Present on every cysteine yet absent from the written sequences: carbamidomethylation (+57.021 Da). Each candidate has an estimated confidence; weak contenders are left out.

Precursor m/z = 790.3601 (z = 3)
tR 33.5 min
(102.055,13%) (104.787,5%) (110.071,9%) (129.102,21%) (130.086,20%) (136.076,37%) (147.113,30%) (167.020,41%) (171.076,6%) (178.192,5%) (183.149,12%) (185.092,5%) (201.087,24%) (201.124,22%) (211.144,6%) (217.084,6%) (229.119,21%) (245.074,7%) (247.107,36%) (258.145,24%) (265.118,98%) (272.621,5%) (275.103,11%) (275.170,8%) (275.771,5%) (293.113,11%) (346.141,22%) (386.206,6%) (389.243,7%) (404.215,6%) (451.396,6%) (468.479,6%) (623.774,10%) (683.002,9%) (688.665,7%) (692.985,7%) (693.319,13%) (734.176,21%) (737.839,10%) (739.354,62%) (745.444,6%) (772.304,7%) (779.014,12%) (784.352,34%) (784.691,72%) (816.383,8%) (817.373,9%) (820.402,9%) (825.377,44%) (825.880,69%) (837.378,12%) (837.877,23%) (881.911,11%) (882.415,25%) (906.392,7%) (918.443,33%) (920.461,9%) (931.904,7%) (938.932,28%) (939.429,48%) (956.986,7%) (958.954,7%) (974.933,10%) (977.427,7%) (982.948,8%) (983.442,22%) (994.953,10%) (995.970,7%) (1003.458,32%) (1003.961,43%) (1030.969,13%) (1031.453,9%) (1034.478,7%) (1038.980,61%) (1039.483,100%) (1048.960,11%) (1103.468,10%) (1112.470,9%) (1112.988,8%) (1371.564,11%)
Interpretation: EYAENIGDGRSPEFREN[+0.9840]EQK
Assignment confidence: good
Formula: C99H149N29O39
Error: +0.7 ppm
Bond coverage: 9 of 19
From protein: Beta-catenin-like protein 1 (CTNNBL1, Q8WYA6)
Residues the ladder does not order: E1-Y2, G7-D8, G9-N17
Peak identities: 147.113 (y1), 275.170 (y2), 404.215 (y3), 739.354 (y12++), 825.377 (y14++), 881.911 (y15++), 938.932 (y16++), 1003.458 (y17++), 1038.980 (y18++), 692.985 (y18+++), 293.113 (b2), 983.442 (b17++), 129.102 (y1-H2O), 130.086 (y1-NH3), 258.145 (y2-NH3), 386.206 (y3-H2O), 816.383 (y14-H2O++), 994.953 (y17-NH3++), 275.103 (b2-H2O), 346.141 (b3-H2O), 974.933 (b17-NH3++), 1103.468 (b19-NH3++), 102.055 (a1), 265.118 (a2), 784.352 (prec-H2O+++), 784.691 (prec-NH3+++), 185.092 (internal SP), 201.087 (internal AE), 245.074 (internal EN[+0.9840]), 136.076 (immonium Y), 693.319 (y18+++ isotope), 825.880 (y14++ isotope), 939.429 (y16++ isotope), 1003.961 (y17++ isotope), 1039.483 (y18++ isotope)

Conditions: Sample: Homo sapiens. The proteins were cleaved with trypsin. MS2 fragmentation method: HCD.